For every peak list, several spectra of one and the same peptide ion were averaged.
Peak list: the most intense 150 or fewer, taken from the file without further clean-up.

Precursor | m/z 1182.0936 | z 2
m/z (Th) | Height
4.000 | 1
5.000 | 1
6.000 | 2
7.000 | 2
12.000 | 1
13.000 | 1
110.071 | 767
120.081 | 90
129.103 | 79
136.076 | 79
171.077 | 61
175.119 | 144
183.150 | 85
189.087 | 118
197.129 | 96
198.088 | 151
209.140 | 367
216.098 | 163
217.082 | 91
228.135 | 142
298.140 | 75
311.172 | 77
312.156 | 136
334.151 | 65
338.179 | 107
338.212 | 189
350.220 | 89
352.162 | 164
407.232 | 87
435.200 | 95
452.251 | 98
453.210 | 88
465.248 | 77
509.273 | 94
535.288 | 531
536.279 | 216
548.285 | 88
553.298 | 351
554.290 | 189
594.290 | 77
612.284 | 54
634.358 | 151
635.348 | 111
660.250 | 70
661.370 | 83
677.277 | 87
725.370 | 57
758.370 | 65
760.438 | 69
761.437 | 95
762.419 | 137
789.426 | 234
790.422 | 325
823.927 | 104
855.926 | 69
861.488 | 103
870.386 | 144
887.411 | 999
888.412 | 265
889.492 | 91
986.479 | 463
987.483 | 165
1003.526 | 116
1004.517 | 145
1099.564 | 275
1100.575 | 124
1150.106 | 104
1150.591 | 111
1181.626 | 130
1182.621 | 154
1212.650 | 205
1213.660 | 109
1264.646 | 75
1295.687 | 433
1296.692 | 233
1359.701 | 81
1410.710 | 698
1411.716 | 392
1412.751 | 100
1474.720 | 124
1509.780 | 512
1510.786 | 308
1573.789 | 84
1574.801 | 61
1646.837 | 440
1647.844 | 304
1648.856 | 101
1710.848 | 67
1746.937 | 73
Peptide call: Q(-17.03)LIN(+0.98)TVHVDM(+15.99)LIVPLRDEEE
Certainty: high, 99%
Lower-ranked matches: none close
Elemental formula: C103H167N25O36S | Theoretical neutral mass: 2362.1726 Da | Explained intensity: 67% | From protein: Universal stress protein A (uspA, P0AED0) | Residues: 125-144 | Taxon: Escherichia coli
Explained peaks:
mz,ion
110.071,Imm-H
197.129,a2
338.179,int TVH
338.212,b3
352.162,int HVD
453.210,int N(+0.98)TVH
536.279,b5-H2O
554.290,b5
635.348,b6-H2O
660.250,y5-NH3
677.277,y5
762.419,a7
790.422,b7
823.927,y14-CH4SO(2+)
855.926,y14(2+)
861.488,a8
870.386,y7-NH3
887.411,y7
888.412,y7 M+1
889.492,b8
986.479,y8
987.483,y8 M+1
1004.517,b9
1099.564,y9
1100.575,y9 M+1
1150.106,prec-CH4SO(2+)
1150.591,prec-CH4SO(2+) M+1
1212.650,y10
1213.660,y10 M+1
1264.646,b11
1295.687,y11-CH4SO
1296.692,y11-CH4SO M+1
1359.701,y11
1410.710,y12-CH4SO
1411.716,y12-CH4SO M+1
1474.720,y12
1509.780,y13-CH4SO
1510.786,y13-CH4SO M+1
1573.789,b14
1574.801,b14 M+1
1646.837,y14-CH4SO
1647.844,y14-CH4SO M+1
1648.856,y14-CH4SO M+2
1710.848,y14

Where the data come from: Taxon: Escherichia coli. Dissociation method: HCD.